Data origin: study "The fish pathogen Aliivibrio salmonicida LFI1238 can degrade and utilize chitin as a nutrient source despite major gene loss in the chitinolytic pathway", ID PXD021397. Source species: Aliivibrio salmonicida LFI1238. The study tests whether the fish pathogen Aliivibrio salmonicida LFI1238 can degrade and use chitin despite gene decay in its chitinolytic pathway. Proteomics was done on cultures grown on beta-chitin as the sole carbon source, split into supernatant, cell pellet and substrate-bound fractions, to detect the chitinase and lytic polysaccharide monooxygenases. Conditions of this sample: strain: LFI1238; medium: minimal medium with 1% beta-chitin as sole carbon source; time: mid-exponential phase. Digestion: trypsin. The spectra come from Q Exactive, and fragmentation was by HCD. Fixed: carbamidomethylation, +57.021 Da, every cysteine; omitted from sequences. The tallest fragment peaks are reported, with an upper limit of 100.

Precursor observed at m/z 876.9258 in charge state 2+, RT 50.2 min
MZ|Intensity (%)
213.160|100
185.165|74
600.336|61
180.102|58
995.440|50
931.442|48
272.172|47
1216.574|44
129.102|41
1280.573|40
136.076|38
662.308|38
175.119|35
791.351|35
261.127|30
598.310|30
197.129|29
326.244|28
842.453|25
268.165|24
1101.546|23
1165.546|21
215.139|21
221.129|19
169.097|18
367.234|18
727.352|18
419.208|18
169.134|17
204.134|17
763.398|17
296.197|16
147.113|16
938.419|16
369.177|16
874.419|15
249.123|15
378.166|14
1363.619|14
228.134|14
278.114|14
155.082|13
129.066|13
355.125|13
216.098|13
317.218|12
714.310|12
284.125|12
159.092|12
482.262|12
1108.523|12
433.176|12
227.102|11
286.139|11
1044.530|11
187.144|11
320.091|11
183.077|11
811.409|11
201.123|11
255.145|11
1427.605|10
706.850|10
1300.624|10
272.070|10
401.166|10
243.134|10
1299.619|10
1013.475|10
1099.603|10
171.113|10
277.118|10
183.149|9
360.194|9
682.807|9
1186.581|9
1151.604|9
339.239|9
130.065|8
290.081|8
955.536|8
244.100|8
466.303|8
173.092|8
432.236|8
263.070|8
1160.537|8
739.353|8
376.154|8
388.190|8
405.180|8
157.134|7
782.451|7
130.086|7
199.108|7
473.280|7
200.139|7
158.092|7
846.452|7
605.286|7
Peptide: no confident match